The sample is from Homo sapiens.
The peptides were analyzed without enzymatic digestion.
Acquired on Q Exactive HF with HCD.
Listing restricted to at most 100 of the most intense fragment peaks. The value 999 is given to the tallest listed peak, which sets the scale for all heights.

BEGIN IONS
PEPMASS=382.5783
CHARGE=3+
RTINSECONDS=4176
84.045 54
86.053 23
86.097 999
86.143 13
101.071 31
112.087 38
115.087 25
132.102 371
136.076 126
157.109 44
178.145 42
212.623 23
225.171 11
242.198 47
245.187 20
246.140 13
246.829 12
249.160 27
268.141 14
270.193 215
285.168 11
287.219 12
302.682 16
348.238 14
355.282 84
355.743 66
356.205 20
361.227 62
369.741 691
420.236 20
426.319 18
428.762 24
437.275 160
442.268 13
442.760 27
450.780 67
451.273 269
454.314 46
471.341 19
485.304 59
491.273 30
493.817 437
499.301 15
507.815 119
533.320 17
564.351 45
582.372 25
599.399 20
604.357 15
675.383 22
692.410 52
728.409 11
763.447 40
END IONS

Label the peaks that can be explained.
86.10 -> imm. L/I, 369.74 -> b6^2, 132.10 -> y1, 451.27 -> b7^2, 270.19 -> b2, 136.08 -> imm. Y, 507.82 -> b8^2, 355.28 -> a3, 361.23 -> b6-17^2, 84.05 -> imm. Q-17, 692.41 -> y5, 242.20 -> a2, 454.31 -> b4, 564.35 -> y4, 763.45 -> y6, 112.09 -> imm. R-17, 101.07 -> imm. Q, 442.76 -> b7-17^2, 582.37 -> b5, 675.38 -> y5-17, 356.21 -> internal-AQR, 245.19 -> y2, 426.32 -> a4, 499.30 -> b8-17^2, 442.27 -> b7-18^2, 285.17 -> internal-QR

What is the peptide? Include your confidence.
RLIAQRYLL, firm